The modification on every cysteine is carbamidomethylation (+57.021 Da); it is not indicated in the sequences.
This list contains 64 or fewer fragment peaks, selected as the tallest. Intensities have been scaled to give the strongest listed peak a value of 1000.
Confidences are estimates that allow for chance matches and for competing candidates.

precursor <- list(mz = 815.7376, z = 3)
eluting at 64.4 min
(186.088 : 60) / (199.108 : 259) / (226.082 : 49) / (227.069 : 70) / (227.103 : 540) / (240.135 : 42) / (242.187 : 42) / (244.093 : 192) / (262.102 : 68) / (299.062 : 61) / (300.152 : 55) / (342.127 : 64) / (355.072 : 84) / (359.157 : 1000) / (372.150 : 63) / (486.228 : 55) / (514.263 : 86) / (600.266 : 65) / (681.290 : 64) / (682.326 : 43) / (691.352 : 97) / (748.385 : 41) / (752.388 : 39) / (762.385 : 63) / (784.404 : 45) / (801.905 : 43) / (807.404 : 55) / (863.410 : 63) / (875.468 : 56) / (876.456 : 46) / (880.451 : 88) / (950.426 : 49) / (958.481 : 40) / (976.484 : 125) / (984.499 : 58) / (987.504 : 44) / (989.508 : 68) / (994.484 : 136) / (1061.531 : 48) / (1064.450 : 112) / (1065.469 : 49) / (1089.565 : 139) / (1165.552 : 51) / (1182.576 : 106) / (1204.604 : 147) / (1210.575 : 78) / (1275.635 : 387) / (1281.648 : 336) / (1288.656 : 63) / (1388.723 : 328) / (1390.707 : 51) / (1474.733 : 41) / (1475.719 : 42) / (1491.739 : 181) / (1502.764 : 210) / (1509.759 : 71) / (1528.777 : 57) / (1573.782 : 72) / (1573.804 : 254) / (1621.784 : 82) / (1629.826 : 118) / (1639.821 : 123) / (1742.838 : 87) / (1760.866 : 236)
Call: VDGKNPHDIIDAINAGEIDVPEN (confidence 0.99)
Chemical formula: C104H165N29O39; Calculated monoisotopic mass: 2444.1819 Da; Share of listed intensity explained: 58%; Bonds covered: 14 of 22; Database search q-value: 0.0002; Source protein: Large ribosomal subunit protein uL11 (RPL12, Q5AJF7); Protein's organism: Candida albicans; Precursor neutral mass: 2444.191 Da
Peak annotations: y2 +EN at 262.102; y3 +P at 359.157; b5 at 514.263; b7 +PH at 748.385; b8 +D at 863.410; b9 +I at 976.484; b10 +I at 1089.565; b11 +D at 1204.604; b12 +A at 1275.635; b13 +I at 1388.723; b14 +N at 1502.764; b15 +A at 1573.804; b17^2 +GE at 880.451; b19^2 +ID at 994.484; y2-H2O at 244.093; y3-NH3 at 342.127; b9-H2O at 958.481; b16-NH3^2 at 807.404; b17-NH3 at 1742.838; NA internal at 186.088; PE-CO internal at 199.108; PE internal at 227.103; NAGE internal at 372.150

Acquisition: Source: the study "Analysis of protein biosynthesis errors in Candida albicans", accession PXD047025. Organism(s): Candida albicans. Conditions of this sample: strain: T0; genotype: wild type; material: cells; medium: YPD; time: exponential phase (OD 1.0-1.5). Peptides were generated by digestion with trypsin. Analysis was carried out on Q Exactive.